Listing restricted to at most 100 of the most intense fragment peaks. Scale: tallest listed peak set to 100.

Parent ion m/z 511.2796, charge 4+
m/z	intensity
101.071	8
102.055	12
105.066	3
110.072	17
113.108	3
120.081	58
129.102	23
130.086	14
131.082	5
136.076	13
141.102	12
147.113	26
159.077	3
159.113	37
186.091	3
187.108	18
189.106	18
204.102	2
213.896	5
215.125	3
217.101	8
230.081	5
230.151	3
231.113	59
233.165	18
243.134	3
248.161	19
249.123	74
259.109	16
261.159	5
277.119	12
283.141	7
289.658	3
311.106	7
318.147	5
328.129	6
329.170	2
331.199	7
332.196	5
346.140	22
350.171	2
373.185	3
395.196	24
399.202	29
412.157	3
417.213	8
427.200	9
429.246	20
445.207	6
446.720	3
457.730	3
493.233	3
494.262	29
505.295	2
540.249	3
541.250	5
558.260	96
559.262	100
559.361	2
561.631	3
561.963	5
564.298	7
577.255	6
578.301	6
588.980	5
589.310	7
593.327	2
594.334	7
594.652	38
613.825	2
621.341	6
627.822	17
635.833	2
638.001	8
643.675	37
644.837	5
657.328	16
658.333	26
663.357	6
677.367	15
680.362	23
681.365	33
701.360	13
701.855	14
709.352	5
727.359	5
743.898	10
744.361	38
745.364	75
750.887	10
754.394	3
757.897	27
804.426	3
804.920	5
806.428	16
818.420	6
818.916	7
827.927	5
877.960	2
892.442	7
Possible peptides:
1. LFVSRHSARFSPEVPGQK (90%)
PTMs: none
Molecular formula: C92H144N28O25
Calculated mass: 2041.0857 Da
Bonds covered: 7 of 17
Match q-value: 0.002
From protein: Microtubule-associated protein 1B (Map1b, P14873)
Position in protein: 81-98
Peak annotations: 147.113 y1 | 332.196 y3 | 429.246 y4 | 215.125 y4^2 | 561.631 y15^3 | 594.652 y16^3 | 643.675 y17^3 | 261.159 b2 | 757.897 b13^2 | 129.102 y1-H2O | 130.086 y1-NH3 | 564.298 y10-NH3^2 | 233.165 a2 | 681.365 p^3 | 101.071 imm. Q | 102.055 imm. E | 110.072 imm. H | 120.081 imm. F | 561.963 y15^3 isotope

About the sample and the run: Sample from Mus musculus. Sample conditions: strain: C57BL/10J; extract: SDS lysate, MED FASP LysC and trypsin digest. Protease: trypsin. The spectra come from Q Exactive HF, and fragmentation was by HCD.